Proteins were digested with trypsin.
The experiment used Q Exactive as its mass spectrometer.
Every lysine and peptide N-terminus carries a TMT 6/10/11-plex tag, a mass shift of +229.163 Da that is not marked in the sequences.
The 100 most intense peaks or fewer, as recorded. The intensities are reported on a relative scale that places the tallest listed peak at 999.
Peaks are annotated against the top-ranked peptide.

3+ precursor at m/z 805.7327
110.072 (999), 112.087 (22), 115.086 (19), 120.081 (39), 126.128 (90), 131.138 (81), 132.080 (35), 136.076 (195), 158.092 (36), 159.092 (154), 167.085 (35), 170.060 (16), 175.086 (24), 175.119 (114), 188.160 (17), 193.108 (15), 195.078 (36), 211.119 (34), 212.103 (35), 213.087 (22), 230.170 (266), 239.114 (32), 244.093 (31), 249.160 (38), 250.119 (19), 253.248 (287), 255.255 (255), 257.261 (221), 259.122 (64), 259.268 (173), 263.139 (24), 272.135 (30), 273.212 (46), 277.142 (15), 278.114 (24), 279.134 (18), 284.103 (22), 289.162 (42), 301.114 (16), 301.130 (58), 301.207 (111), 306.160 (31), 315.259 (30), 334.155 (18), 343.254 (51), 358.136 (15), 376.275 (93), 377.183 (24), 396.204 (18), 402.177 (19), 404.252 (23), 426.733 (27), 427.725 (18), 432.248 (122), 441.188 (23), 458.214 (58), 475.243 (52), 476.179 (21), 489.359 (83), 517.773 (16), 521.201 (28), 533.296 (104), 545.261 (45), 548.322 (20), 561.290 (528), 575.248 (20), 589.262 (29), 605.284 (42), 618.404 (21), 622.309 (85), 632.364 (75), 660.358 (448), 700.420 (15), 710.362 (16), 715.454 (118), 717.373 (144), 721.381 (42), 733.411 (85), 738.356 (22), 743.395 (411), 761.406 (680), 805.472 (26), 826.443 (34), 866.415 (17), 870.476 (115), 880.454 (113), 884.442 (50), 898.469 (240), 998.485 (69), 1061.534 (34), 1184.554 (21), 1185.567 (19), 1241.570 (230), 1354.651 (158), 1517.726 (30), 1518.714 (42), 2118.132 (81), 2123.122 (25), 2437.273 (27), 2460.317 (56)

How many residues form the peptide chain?
19 residues in total.

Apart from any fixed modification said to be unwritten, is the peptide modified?
No, nothing to report.

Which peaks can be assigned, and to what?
[(110.072, "Imm-H"), (761.406, "b5"), (561.290, "b3"), (660.358, "b4"), (743.395, "b5-18"), (230.170, "whole tag"), (898.469, "b6"), (1241.570, "y11"), (136.076, "Imm-Y"), (1354.651, "y12"), (159.092, "Imm-W"), (432.248, "b2"), (870.476, "a6"), (175.119, "y1"), (880.454, "b6-18"), (301.207, "b1"), (533.296, "a3"), (126.128, "tag reporter"), (622.309, "y5"), (733.411, "a5"), (131.138, "tag reporter"), (632.364, "a4"), (998.485, "y8"), (458.214, "y4-17"), (301.130, "internal HY"), (475.243, "y4"), (884.442, "y7"), (273.212, "a1"), (289.162, "y3"), (605.284, "y5-17"), (721.381, "y6"), (120.081, "Imm-F"), (158.092, "y1-17"), (211.119, "internal TH-28"), (1061.534, "b7"), (239.114, "internal TH"), (306.160, "internal FW-28"), (244.093, "internal EN"), (1517.726, "y13"), (272.135, "y3-17"), (263.139, "internal YV"), (278.114, "internal NY"), (377.183, "internal NYV"), (404.252, "a2"), (112.087, "Imm-R-17"), (1184.554, "y10"), (402.177, "internal THY"), (250.119, "internal NY-28"), (1185.567, "y10 13C"), (334.155, "internal FW"), (301.114, "internal GEN"), (358.136, "internal GGEN")]

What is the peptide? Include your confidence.
AMEVTHYLGGENYVFWGGR
Estimated confidence: confident

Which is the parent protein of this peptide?
Xylose isomerase (KIW84_040385, A0A9D4XA28, Pisum sativum), residues 216 to 234.

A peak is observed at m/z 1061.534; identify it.
The peak at m/z 1061.534 is the ion b7, which here means the first 7 residues (AMEVTHY), charge 1+.

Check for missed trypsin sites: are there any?
No site was missed.

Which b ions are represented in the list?
b1, b2, b3, b4, b5, b6 and b7.